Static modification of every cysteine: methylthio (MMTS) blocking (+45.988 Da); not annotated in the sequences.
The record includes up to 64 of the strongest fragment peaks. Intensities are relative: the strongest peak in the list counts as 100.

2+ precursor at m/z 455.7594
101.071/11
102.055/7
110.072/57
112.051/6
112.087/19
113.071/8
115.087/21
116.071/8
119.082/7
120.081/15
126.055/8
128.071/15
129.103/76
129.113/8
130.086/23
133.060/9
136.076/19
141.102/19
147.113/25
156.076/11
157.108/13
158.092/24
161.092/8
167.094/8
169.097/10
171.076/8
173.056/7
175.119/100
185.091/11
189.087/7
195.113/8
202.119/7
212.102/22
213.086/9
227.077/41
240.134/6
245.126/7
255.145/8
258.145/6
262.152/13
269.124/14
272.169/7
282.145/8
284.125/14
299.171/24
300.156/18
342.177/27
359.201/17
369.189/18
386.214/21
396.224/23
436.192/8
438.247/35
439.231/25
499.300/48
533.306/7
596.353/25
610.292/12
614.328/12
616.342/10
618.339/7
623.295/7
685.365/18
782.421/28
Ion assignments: 175.119 (y1 +R) | 386.214 (y3 +PN) | 499.300 (y4 +I) | 614.328 (y5 +D) | 685.365 (y6 +A) | 782.421 (y7 +P) | 157.108 (y1-H2O) | 158.092 (y1-NH3) | 369.189 (y3-NH3) | 284.125 (internal-PAD) | 300.156 (internal-ADI) | 112.087 (immonium R-NH3) | 129.113 (immonium R)
Suggested sequence: KPADIPNR, probability 0.99
Formula: C39H67N13O12 | Error: +1.1 ppm | Cleavages seen: 6 of 7 | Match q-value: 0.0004 | Source protein: E3 ubiquitin-protein ligase NEDD4-like (NEDD4L, Q96PU5) | Protein's organism: Homo sapiens | Neutral mass: 909.504 Da | Order not shown by the fragments: P6-N7

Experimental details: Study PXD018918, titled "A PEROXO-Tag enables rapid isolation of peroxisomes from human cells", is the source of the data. The sample analysed here came from Homo sapiens. Cleavage enzyme: trypsin. Acquired on Q Exactive HF-X.